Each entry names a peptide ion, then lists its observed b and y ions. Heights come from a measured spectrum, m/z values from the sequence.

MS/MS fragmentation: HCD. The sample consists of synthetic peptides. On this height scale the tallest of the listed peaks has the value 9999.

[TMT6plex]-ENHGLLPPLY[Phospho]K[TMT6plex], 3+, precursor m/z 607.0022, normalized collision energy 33
> 305.661,300 = b(3)++
> 334.172,2700 = b(4)++
> 376.276,200 = y(1)
> 390.714,2400 = b(5)++
> 415.225,1999 = y(4)++
> 447.256,1100 = b(6)++
> 463.751,9999 = y(5)++
> 473.256,100 = b(2)
> 520.293,100 = y(6)++
> 610.315,200 = b(3)
> 619.305,300 = y(2)
> 667.336,300 = b(4)
> 732.389,200 = y(3)
> 780.420,1000 = b(5)
> 829.442,1000 = y(4)
> 893.504,1700 = b(6)
> 926.495,1100 = y(5)

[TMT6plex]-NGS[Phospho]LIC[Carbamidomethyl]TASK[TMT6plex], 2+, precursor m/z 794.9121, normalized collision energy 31
> 344.213,1000 = b(1)
> 376.276,3899 = y(1)
> 401.235,1000 = b(2)
> 463.308,1500 = y(2)
> 534.345,1100 = y(3)
> 635.393,1000 = y(4)
> 795.423,9999 = y(5)
> 908.507,800 = y(6)
> 1021.591,700 = y(7)

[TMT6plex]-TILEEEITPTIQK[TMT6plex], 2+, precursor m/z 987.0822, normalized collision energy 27
> 331.218,2199 = b(1)
> 376.276,2900 = y(1)
> 444.302,3501 = b(2)
> 504.334,3200 = y(2)
> 557.386,3100 = b(3)
> 617.418,900 = y(3)
> 686.429,3401 = b(4)
> 718.466,300 = y(4)
> 815.519,9999 = y(5)
> 916.567,5497 = y(6)
> 944.514,4499 = b(6)
> 1029.651,2199 = y(7)
> 1057.598,4699 = b(7)
> 1158.646,6298 = b(8)
> 1287.736,1700 = y(9)
> 1356.746,400 = b(10)
> 1416.778,1300 = y(10)
> 1469.830,500 = b(11)
> 1529.862,1100 = y(11)
> 1597.889,300 = b(12)
> 1642.946,500 = y(12)

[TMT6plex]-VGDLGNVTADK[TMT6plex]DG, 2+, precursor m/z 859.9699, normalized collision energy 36
> 329.239,3000 = b(1)
> 386.260,800 = b(2)
> 501.287,9999 = b(3)
> 548.324,6201 = y(3)
> 614.371,1300 = b(4)
> 663.351,1400 = y(4)
> 671.393,1100 = b(5)
> 734.388,1400 = y(5)
> 764.940,600 = b(11)++
> 785.435,2800 = b(6)
> 822.454,2500 = b(12)++
> 835.436,2099 = y(6)
> 884.504,1400 = b(7)
> 934.504,700 = y(7)
> 985.552,800 = b(8)
> 1048.547,400 = y(8)
> 1056.589,500 = b(9)
> 1105.569,1100 = y(9)
> 1171.616,2199 = b(10)
> 1218.653,2099 = y(10)
> 1333.680,200 = y(11)
> 1390.701,1000 = y(12)

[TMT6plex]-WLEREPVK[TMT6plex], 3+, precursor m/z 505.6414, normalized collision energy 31
> 286.702,2900 = y(3)++
> 376.276,5497 = y(1)
> 407.742,4799 = b(4)++
> 416.250,1200 = b(1)
> 429.274,4299 = y(5)++
> 472.264,6601 = b(5)++
> 475.344,1700 = y(2)
> 493.795,800 = y(6)++
> 520.790,300 = b(6)++
> 529.334,2400 = b(2)
> 550.337,1800 = y(7)++
> 570.324,1100 = b(7)++
> 572.397,9999 = y(3)
> 658.376,3300 = b(3)
> 701.440,2300 = y(4)
> 943.520,100 = b(5)

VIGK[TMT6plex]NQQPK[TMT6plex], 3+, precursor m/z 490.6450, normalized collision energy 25
> 213.160,700 = b(2)
> 237.168,1000 = y(2)++
> 270.181,100 = b(3)
> 301.197,100 = y(3)++
> 314.223,100 = b(4)++
> 365.226,200 = y(4)++
> 371.245,300 = b(5)++
> 376.276,700 = y(1)
> 422.248,100 = y(5)++
> 435.274,1100 = b(6)++
> 473.328,9999 = y(2)
> 499.303,2500 = b(7)++
> 600.877,200 = y(6)++
> 601.387,1400 = y(3)
> 627.439,500 = b(4)
> 629.388,2300 = y(7)++
> 729.446,200 = y(4)
> 741.482,500 = b(5)
> 843.489,200 = y(5)
> 869.541,100 = b(6)
> 997.599,200 = b(7)

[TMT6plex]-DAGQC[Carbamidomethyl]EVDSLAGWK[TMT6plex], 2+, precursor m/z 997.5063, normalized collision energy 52
> 345.197,9999 = b(1)
> 376.276,1700 = y(1)
> 416.234,2400 = b(2)
> 473.256,2099 = b(3)
> 562.355,200 = y(2)
> 601.314,1400 = b(4)
> 619.377,300 = y(3)
> 690.414,100 = y(4)
> 761.345,400 = b(5)
> 890.388,400 = b(6)
> 1104.483,200 = b(8)

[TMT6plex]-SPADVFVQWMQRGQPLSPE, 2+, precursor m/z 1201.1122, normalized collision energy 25
> 245.113,1100 = y(2)
> 317.202,2500 = b(1)
> 332.145,900 = y(3)
> 485.292,400 = b(3)
> 542.282,4399 = y(5)
> 600.319,6000 = b(4)
> 699.387,1500 = b(5)
> 837.935,500 = b(12)++
> 846.456,700 = b(6)
> 883.463,500 = y(8)
> 930.475,2700 = b(14)++
> 945.524,1200 = b(7)
> 1035.543,4199 = b(16)++
> 1043.015,700 = y(18)++
> 1073.583,800 = b(8)
> 1079.059,9999 = b(17)++
> 1142.562,400 = y(10)
> 1328.642,600 = y(11)
> 1456.700,400 = y(12)

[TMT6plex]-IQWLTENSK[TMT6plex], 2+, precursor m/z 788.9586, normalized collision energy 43
> 343.254,8398 = b(1)
> 376.276,2199 = y(1)
> 463.308,2300 = y(2)
> 471.313,9999 = b(2)
> 577.351,2500 = y(3)
> 657.392,2900 = b(3)
> 706.393,1300 = y(4)
> 770.476,1600 = b(4)
> 807.441,2099 = y(5)
> 871.524,500 = b(5)
> 920.525,1000 = y(6)
> 1000.567,300 = b(6)
> 1106.604,500 = y(7)
> 1114.609,200 = b(7)
> 1234.663,200 = y(8)

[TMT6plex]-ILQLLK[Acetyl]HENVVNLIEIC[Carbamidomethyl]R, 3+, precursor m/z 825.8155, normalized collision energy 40
> 175.119,2199 = y(1)
> 335.150,1000 = y(2)
> 343.254,3300 = b(1)
> 448.234,2300 = y(3)
> 456.338,3100 = b(2)
> 490.839,300 = b(6)++
> 559.368,1600 = b(7)++
> 577.276,1400 = y(4)
> 584.397,9999 = b(3)
> 623.890,2199 = b(8)++
> 680.911,2500 = b(9)++
> 690.360,1000 = y(5)
> 697.481,9599 = b(4)
> 730.445,900 = b(10)++
> 748.388,200 = y(12)++
> 803.444,1400 = y(6)
> 810.565,6498 = b(5)
> 837.001,500 = b(12)++
> 917.487,3000 = y(7)
> 980.671,3899 = b(6)
> 1016.556,3200 = y(8)
> 1115.624,1200 = y(9)
> 1229.667,2600 = y(10)
> 1358.710,1800 = y(11)
> 1495.769,700 = y(12)

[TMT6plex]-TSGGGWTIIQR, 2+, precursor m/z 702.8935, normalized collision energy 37
> 175.119,9701 = y(1)
> 303.178,1100 = y(2)
> 331.218,2900 = b(1)
> 416.262,1000 = y(3)
> 418.250,1200 = b(2)
> 475.271,700 = b(3)
> 529.346,500 = y(4)
> 532.293,1000 = b(4)
> 589.314,2600 = b(5)
> 630.393,700 = y(5)
> 775.394,4699 = b(6)
> 816.473,400 = y(6)
> 873.494,800 = y(7)
> 876.441,9999 = b(7)
> 930.516,1200 = y(8)
> 987.537,2199 = y(9)
> 989.525,5600 = b(8)
> 1074.569,4499 = y(10)
> 1102.609,1899 = b(9)
> 1230.668,2700 = b(10)

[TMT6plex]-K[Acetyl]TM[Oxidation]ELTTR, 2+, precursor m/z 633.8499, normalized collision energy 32
> 175.119,9999 = y(1)
> 276.167,1700 = y(2)
> 377.214,1200 = y(3)
> 389.204,2400 = b(4)++
> 400.276,8398 = b(1)
> 490.298,8900 = y(4)
> 496.270,2400 = b(6)++
> 501.323,1800 = b(2)
> 619.341,1500 = y(5)
> 648.359,1600 = b(3)
> 777.401,6201 = b(4)
> 867.424,4399 = y(7)
> 890.485,3899 = b(5)
> 991.533,3200 = b(6)
> 1092.581,1600 = b(7)